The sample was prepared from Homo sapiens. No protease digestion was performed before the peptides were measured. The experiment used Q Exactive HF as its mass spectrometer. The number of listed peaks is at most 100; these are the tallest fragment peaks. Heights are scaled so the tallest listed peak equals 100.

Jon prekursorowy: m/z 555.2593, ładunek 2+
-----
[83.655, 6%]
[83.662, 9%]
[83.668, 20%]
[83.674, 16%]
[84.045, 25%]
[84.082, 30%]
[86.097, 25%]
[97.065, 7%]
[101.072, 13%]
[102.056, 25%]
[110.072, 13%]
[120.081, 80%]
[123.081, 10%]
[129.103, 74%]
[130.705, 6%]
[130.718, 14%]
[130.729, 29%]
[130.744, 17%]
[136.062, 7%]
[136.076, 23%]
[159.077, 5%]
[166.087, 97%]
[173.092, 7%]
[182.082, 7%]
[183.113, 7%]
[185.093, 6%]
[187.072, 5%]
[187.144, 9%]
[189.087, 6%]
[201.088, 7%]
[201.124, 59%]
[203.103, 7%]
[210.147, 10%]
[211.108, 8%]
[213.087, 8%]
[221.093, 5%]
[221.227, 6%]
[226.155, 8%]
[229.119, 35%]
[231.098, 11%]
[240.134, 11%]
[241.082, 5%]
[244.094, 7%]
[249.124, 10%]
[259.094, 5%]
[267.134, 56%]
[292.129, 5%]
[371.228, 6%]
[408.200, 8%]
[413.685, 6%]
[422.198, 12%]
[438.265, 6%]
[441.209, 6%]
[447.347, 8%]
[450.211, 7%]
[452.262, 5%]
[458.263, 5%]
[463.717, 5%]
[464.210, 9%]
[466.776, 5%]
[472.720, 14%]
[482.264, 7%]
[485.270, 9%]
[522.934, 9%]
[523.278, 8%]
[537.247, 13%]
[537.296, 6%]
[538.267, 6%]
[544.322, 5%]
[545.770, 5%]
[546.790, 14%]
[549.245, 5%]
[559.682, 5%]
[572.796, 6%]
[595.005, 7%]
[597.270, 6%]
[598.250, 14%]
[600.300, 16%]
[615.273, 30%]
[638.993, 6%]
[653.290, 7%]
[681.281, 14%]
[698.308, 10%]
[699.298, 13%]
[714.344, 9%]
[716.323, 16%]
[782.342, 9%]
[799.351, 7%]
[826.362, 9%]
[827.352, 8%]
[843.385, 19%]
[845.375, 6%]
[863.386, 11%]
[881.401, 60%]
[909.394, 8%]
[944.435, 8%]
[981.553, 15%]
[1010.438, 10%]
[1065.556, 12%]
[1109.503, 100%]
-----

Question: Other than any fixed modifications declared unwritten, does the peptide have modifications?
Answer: No.

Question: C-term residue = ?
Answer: That is phenylalanine (F).

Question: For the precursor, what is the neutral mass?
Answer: By the relation M = (m/z − 1.00728) × 2, M is 1108.504 Da.

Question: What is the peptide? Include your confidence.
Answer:
* VEKQDNETF (high)

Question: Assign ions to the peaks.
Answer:
ion	m/z
y1+	166.087
y2+	267.134
y7+	881.401
y7++	441.209
y8+	1010.438
b2+	229.119
b4+	485.270
b5+	600.300
b6+	714.344
b7+	843.385
b7++	422.198
b8+	944.435
b8++	472.720
y2-H2O+	249.124
y7-H2O+	863.386
b2-H2O+	211.108
b7-NH3+	826.362
b7-NH3++	413.685
b8-H2O++	463.717
b8-NH3++	464.210
a2+	201.124
imm E-H2O	84.045
imm K-NH3	84.082
imm Q	101.072
imm E	102.056
imm F	120.081

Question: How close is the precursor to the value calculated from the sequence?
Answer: Error in ppm: +0.3 (calculated m/z 555.2591).